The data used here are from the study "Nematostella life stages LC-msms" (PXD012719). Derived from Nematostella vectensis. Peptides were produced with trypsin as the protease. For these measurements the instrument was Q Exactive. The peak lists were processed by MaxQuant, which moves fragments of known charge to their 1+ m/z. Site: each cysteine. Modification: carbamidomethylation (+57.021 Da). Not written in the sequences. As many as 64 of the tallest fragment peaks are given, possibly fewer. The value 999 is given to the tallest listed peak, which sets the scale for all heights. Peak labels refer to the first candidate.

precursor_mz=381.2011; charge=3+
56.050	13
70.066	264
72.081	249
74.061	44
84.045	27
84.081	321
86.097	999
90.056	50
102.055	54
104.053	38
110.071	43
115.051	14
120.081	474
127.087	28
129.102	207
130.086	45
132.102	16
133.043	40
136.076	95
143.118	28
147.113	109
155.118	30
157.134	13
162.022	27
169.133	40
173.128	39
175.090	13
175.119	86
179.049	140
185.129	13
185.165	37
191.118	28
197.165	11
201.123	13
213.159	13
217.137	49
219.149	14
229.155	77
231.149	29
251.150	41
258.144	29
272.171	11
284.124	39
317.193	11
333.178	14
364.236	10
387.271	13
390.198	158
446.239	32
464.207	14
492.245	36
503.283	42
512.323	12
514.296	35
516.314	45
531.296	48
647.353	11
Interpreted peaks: 74.061 = y(1)++ | 84.045 = Imm-E-H2O | 84.081 = Imm-K-NH3 | 86.097 = Imm-L/I | 102.055 = Imm-E | 115.051 = int. GG | 120.081 = Imm-F | 129.102 = y(1)-H2O+ | 130.086 = y(1)-NH3+ | 147.113 = y(1)+ | 258.144 = y(2)-H2O+ | 333.178 = y(3)+ | 390.198 = y(4)+ | 492.245 = b(4)+ | 503.283 = y(5)+
Ranked matches:
1) KTDFFLGGEK | 0.99
Mods: none
Share of listed intensity explained: 58%
Backbone bonds with an ion: 5 of 9
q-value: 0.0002
Neutral mass: 1140.581 Da